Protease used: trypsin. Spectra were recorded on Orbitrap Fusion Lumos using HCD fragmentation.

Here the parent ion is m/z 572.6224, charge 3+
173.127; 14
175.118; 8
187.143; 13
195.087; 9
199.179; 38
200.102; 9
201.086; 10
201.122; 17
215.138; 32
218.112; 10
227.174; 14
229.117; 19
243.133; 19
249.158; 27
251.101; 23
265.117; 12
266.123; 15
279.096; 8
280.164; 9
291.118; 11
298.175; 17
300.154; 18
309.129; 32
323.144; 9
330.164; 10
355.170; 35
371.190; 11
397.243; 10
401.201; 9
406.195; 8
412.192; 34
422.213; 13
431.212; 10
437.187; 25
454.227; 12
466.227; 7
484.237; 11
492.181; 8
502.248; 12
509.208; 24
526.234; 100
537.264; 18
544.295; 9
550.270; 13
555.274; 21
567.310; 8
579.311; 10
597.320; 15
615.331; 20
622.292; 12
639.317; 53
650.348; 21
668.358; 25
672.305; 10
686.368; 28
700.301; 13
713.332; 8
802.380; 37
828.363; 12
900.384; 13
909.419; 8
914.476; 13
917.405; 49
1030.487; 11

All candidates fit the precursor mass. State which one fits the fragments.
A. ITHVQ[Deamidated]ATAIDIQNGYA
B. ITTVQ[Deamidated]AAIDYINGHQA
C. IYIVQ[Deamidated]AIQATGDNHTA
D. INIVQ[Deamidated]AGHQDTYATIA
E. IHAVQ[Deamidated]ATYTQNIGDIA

Candidate B. Totals of matched b and y ions: 1 for A, 13 for B, 0 for C, 0 for D and 0 for E.

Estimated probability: 99%
What each peak is:
| m/z | ion |
|---|---|
| 218.112 | y2 |
| 355.170 | y3 |
| 412.192 | y4 |
| 526.234 | y5 |
| 639.317 | y6 |
| 802.380 | y7 |
| 917.405 | y8 |
| 1030.487 | y9 |
| 215.138 | b2 |
| 544.295 | b5 |
| 615.331 | b6 |
| 686.368 | b7 |
| 914.476 | b9 |
| 200.102 | y2-H2O |
| 201.086 | y2-NH3 |
| 509.208 | y5-NH3 |
| 622.292 | y6-NH3 |
| 900.384 | y8-NH3 |
| 298.175 | b3-H2O |
| 397.243 | b4-H2O |
| 597.320 | b6-H2O |
| 668.358 | b7-H2O |
| 187.143 | a2 |
| 173.127 | TV-CO internal |
| 195.087 | GH internal |
| 201.122 | TV internal |
| 229.117 | VQ[Deamidated] internal |
| 251.101 | DY-CO internal |
| 266.123 | HQ internal |
| 279.096 | DY internal |
| 300.154 | VQ[Deamidated]A internal |
| 309.129 | NGH internal |
| 323.144 | GHQ internal |
| 330.164 | TVQ[Deamidated] internal |
| 371.190 | VQ[Deamidated]AA internal |
| 401.201 | TVQ[Deamidated]A internal |
| 422.213 | INGH internal |
| 431.212 | TTVQ[Deamidated] internal |
| 437.187 | NGHQ internal |